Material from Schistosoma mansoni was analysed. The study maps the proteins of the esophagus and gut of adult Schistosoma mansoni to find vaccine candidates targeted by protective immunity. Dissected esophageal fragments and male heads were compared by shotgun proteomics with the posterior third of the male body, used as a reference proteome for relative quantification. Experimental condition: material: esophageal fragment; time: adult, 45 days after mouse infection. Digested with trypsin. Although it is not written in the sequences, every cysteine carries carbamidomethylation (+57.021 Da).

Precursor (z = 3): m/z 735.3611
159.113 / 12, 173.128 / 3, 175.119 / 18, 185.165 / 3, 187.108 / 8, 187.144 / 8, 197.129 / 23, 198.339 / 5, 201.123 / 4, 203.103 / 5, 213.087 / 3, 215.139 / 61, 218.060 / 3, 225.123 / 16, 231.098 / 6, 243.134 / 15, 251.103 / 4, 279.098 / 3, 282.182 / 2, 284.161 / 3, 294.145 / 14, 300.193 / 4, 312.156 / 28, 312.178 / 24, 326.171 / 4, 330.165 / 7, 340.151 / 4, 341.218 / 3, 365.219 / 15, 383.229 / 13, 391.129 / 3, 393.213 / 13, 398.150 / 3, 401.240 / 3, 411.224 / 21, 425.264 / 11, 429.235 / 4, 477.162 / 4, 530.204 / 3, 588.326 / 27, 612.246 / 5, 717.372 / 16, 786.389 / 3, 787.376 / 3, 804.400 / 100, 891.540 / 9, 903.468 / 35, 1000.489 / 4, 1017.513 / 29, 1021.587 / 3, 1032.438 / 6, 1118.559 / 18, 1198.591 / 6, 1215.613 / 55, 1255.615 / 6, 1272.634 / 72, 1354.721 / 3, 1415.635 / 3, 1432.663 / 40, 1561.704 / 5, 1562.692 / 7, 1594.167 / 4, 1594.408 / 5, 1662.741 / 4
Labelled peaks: {"175.119": "y1", "312.178": "y2", "425.264": "y3", "588.326": "y4", "717.372": "y5", "804.400": "y6", "903.468": "y7", "1017.513": "y8", "1118.559": "y9", "1215.613": "y10", "1272.634": "y11", "1432.663": "y12", "1561.704": "y13", "1662.741": "y14", "243.134": "b2", "330.165": "b3", "429.235": "b4", "786.389": "y6-H2O", "787.376": "y6-NH3", "1000.489": "y8-NH3", "1198.591": "y10-NH3", "1255.615": "y11-NH3", "1415.635": "y12-NH3", "225.123": "b2-H2O", "312.156": "b3-H2O", "411.224": "b4-H2O", "215.139": "a2", "401.240": "a4", "159.113": "SV-CO internal", "173.128": "LS-CO internal", "187.108": "SV internal", "201.123": "LS internal", "203.103": "TE-CO internal", "213.087": "TE-H2O internal", "218.060": "CG internal", "231.098": "TE internal", "282.182": "LSV-H2O internal", "300.193": "LSV internal", "391.129": "TEC internal"}
Interpretation: ELSVITECGPTNVSEYIHR
How sure: almost certain
Mods: only the fixed ones
Protein match: Phosphorylase b kinase regulatory subunit (A0A3Q0KRG1)
Position in protein: 1000-1018
Organism: Schistosoma mansoni
Neutral mass: 2203.061 Da